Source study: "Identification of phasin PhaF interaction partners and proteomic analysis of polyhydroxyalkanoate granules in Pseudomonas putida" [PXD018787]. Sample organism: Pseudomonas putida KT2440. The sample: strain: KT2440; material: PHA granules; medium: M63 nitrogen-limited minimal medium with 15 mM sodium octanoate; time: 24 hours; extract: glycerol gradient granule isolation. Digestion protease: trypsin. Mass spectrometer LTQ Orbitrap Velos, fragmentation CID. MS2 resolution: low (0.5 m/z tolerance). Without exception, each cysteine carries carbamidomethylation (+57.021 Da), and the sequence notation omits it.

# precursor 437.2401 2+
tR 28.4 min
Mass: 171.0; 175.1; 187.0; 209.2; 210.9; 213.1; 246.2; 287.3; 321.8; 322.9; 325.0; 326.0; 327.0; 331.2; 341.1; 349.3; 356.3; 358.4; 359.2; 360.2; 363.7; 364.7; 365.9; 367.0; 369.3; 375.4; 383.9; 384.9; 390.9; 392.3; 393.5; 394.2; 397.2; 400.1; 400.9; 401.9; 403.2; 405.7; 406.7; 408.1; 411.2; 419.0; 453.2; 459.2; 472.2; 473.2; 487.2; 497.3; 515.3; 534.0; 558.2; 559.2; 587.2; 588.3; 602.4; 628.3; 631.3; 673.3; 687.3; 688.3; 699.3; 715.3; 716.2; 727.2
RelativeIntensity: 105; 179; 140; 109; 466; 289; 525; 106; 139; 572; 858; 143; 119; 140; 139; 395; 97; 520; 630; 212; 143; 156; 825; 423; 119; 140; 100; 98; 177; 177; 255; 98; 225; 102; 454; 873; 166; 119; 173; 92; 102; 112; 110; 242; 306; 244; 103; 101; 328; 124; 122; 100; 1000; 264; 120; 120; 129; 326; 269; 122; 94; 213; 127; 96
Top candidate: ASQDIIAR 99%
Modifications: none | Molecular formula: C36H64N12O13 | Error: -6.8 ppm | Bond coverage: 6 of 7 | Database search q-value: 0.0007 | Protein match: Formate dehydrogenase iron-sulfur subunit (fdoH, Q88QK1) | Position in protein: 2-9 | Organism: Pseudomonas putida | Measured neutral mass: 872.466 Da
Peak annotations: 175.1: y_1+ | 246.2: y_2+ | 287.3: b_3+ | 358.4: y_6++ | 359.2: y_3+ | 360.2: y_3+ isotope | 401.9: y_7++ or b_4+ | 472.2: y_4+ | 497.3: b_5-H2O+ | 515.3: b_5+ | 587.2: y_5+ | 588.3: y_5+ isotope | 628.3: b_6+ | 699.3: b_7+ | 715.3: y_6+ | 716.2: y_6+ isotope